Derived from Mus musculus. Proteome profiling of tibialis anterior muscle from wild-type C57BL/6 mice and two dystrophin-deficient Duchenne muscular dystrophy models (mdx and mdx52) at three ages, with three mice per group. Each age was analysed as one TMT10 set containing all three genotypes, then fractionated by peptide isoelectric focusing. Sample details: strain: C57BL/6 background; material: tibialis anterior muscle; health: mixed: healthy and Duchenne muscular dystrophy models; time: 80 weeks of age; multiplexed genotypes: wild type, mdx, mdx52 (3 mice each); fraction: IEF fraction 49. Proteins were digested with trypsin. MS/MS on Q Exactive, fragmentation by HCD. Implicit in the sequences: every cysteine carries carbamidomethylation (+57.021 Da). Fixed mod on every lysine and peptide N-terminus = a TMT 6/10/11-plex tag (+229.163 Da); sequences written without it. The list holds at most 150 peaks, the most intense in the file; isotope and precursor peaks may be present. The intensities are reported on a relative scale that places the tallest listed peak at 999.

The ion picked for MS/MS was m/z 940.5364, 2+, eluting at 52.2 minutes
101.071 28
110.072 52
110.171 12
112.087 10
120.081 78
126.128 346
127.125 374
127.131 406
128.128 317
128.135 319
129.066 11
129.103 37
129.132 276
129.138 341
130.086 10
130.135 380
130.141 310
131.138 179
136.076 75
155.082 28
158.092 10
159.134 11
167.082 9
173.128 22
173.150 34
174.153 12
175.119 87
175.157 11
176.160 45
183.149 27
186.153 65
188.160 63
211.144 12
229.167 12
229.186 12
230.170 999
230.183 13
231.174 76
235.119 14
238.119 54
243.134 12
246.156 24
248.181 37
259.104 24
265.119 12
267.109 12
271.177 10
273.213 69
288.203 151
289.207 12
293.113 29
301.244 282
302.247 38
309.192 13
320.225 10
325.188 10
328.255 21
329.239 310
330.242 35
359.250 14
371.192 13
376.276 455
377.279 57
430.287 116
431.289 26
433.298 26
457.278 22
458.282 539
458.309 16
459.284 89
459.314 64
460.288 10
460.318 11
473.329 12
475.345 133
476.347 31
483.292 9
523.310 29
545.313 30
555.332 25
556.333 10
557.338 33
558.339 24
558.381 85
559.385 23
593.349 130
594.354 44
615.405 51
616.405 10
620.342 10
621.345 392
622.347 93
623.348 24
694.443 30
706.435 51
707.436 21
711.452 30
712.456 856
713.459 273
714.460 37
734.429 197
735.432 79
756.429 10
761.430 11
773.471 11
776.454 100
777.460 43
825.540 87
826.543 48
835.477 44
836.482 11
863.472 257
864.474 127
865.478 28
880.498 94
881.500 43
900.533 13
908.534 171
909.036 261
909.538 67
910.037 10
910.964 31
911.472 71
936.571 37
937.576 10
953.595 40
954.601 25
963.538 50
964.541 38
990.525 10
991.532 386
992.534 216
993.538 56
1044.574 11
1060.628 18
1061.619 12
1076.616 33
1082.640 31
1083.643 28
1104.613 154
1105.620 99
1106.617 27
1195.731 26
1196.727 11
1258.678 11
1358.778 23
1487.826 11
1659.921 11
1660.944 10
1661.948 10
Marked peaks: 376.276 -> y1; 475.345 -> y2; 776.454 -> y5; 329.239 -> b1; 458.282 -> b2; 621.345 -> b3; 734.429 -> b4; 863.472 -> b5; 991.532 -> b6; 1104.613 -> b7; 1258.678 -> b9; 359.250 -> y1-17; 558.381 -> y3-64; 615.405 -> y4-64; 712.456 -> y5-64; 825.540 -> y6-64; 953.595 -> y7-64; 1082.640 -> y8-64; 1195.731 -> y9-64; 1487.826 -> y11-64; 301.244 -> a1; 430.287 -> a2; 593.349 -> a3; 706.435 -> a4; 835.477 -> a5; 963.538 -> a6; 1076.616 -> a7; 908.534 -> precursor-64^2; 155.082 -> internal PG; 183.149 -> internal LP-28; 211.144 -> internal LP; 243.134 -> internal LE; 265.119 -> internal EY-28; 293.113 -> internal EY; 371.192 -> internal LEQ; 101.071 -> imm Q; 136.076 -> imm Y; 230.170 -> cleaved tag; 126.128 -> reporter ion; 127.125 -> reporter ion; 127.131 -> reporter ion; 128.128 -> reporter ion; 128.135 -> reporter ion; 129.132 -> reporter ion; 129.138 -> reporter ion; 130.135 -> reporter ion; 130.141 -> reporter ion; 131.138 -> reporter ion; 231.174 -> cleaved tag+i; 302.247 -> a1+i; 330.242 -> b1+i; 377.279 -> y1+i; 431.289 -> a2+i; 459.284 -> b2+i; 460.288 -> b2+2i; 476.347 -> y2+i; 559.385 -> y3-64+i; 594.354 -> a3+i; 616.405 -> y4-64+i; 622.347 -> b3+i; 623.348 -> b3+2i; 707.436 -> a4+i; 713.459 -> y5-64+i; 714.460 -> y5-64+2i; 735.432 -> b4+i; 777.460 -> y5+i; 826.543 -> y6-64+i; 836.482 -> a5+i; 864.474 -> b5+i; 865.478 -> b5+2i; 909.036 -> precursor-64^2+i; 909.538 -> precursor-64^2+2i; 910.037 -> precursor-64^2+3i; 954.601 -> y7-64+i; 964.541 -> a6+i; 992.534 -> b6+i; 993.538 -> b6+2i; 1083.643 -> y8-64+i; 1105.620 -> b7+i; 1106.617 -> b7+2i; 1196.727 -> y9-64+i
Rank 1: VEYLEQLPGM(+15.99)VK
Estimated confidence: very high
PTMs: oxidation on M10
Monoisotopic mass: 1879.0531 Da
Share of listed intensity explained: 86%
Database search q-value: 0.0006
Taxon: Mus musculus
Residues whose order the peaks leave open: P8-G9